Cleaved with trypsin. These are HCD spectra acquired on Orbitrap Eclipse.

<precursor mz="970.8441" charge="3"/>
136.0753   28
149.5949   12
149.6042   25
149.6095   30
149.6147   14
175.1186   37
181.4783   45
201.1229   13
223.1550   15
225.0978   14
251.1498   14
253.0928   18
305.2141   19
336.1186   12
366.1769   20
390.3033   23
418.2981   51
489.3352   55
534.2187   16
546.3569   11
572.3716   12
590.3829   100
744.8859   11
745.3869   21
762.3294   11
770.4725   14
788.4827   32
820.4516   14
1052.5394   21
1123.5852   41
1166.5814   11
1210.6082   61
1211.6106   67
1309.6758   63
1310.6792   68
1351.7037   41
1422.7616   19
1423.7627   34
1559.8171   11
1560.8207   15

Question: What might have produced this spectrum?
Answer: (tmtpro)-LATPTYGDLN(deam)HLVSATMSGVTTSLR
Probability correct: 95%
Runners-up: -

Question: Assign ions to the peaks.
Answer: 175.12: y(1), 820.45: y(8), 1052.54: y(10), 1210.61: y(12), 1309.68: y(13), 1422.76: y(14), 1559.82: y(15), 418.30: b(1), 489.34: b(2), 590.38: b(3), 788.48: b(5), 1123.59: b(8), 1351.70: b(10), 744.89: b(11)²⁺, 572.37: b(3)-H2O, 770.47: b(5)-H2O, 390.30: a(1), 201.12: VT internal, 223.16: HL-CO internal, 225.10: N(deam)H-CO internal, 251.15: HL internal, 253.09: N(deam)H internal, 336.12: YGD internal, 366.18: LN(deam)H internal, 534.22: PTYGD internal, 136.08: Y immonium, 305.21: cleaved tag, 1211.61: y(12) iso1, 1310.68: y(13) iso1, 1560.82: y(15) iso1

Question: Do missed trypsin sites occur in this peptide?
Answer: No missed sites.